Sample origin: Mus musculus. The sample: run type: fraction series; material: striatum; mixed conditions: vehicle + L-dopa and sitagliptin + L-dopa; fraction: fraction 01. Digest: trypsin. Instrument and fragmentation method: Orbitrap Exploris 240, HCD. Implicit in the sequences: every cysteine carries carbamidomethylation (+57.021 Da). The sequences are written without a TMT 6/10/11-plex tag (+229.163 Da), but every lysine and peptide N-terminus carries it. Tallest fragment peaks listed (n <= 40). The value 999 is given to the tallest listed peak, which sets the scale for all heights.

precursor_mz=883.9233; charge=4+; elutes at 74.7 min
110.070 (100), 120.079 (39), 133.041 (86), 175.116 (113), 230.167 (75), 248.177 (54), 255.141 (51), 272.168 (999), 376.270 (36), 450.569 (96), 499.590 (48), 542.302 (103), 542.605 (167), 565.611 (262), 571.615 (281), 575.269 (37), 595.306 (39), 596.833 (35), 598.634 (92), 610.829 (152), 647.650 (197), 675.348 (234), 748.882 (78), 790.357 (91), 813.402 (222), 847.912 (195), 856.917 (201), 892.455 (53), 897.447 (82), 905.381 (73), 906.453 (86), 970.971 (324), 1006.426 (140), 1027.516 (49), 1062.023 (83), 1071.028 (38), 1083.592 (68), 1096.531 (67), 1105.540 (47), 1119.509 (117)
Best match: SSNRNPVVHEFESVELSCIITDSQTSDPR - 0.99
Error: -13.1 ppm
Share of listed intensity explained: 87%
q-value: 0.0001
Protein match: Junctional adhesion molecule C (Jam3, Q9D8B7)
Location: 36-64
Measured neutral mass: 3531.664 Da
Peak identities:
272.168  y2
970.971  b15++
571.615  b13+++
675.348  b10++
813.402  b12++
856.917  b13++
647.650  b15+++
847.912  b13-H2O++
542.605  b12+++
610.829  b9++
1006.426  y9
1119.509  y10
175.116  y1
542.302  b8++
110.070  imm H
450.569  b10+++
790.357  y7
906.453  b14++
133.041  imm C(cam)
1062.023  b17-H2O++
897.447  b14-H2O++
748.882  b11++
230.167  whole tag
905.381  y8
1083.592  b8
255.141  y2-NH3
1027.516  b16++
499.590  b11+++
120.079  imm F
1071.028  b17++
575.269  y5